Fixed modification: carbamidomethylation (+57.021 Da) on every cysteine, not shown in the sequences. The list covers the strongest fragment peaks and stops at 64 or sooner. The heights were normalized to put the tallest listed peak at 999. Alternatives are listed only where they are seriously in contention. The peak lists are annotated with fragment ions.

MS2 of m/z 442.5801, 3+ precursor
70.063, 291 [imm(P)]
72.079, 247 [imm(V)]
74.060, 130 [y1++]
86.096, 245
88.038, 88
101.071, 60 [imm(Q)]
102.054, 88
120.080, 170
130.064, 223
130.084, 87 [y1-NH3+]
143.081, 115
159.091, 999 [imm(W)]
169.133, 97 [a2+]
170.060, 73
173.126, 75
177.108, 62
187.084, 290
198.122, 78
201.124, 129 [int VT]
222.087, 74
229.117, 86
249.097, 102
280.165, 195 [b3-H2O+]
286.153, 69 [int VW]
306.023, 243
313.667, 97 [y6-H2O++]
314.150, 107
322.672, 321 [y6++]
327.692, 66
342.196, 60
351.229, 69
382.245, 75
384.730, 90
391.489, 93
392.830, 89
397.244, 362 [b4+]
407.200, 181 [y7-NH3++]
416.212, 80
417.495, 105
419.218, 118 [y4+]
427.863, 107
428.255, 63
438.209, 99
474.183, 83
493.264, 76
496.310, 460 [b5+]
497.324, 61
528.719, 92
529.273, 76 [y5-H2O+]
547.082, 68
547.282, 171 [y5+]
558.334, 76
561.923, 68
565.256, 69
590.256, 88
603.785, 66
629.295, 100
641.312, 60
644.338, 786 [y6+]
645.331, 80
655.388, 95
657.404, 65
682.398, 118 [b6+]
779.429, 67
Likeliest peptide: PVTVVWPQQSGK (very strong, 99%)
Modifications: none | Elemental formula: C61H96N16O17 | Monoisotopic mass: 1324.7139 Da | Precursor error: +3.4 ppm | From protein: Extracellular solute-binding protein (rbsB-2, I3R826) | Location: 467-478 | Species: Haloferax mediterranei | Stretches of unproven order: P1-V4, Q9-G11

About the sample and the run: organism=Haloferax mediterranei ATCC 33500. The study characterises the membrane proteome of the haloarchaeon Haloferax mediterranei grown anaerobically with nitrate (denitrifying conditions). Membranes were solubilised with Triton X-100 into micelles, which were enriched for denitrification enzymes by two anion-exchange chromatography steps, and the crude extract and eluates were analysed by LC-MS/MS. Experimental condition: strain: R-4 (ATCC 33500); material: membrane fraction (detergent micelles); genotype: wild type; treatment: anaerobic with 50 mM nitrate (denitrifying); time: 6 days anaerobic incubation; medium: 20% salt water with 0.5% yeast extract; extract: Triton X-100 solubilised membrane proteins; method: reversed-phase peptide LC, positive ESI QTOF, Auto MS/MS. For digestion, trypsin was used. Fragmentation technique: CID.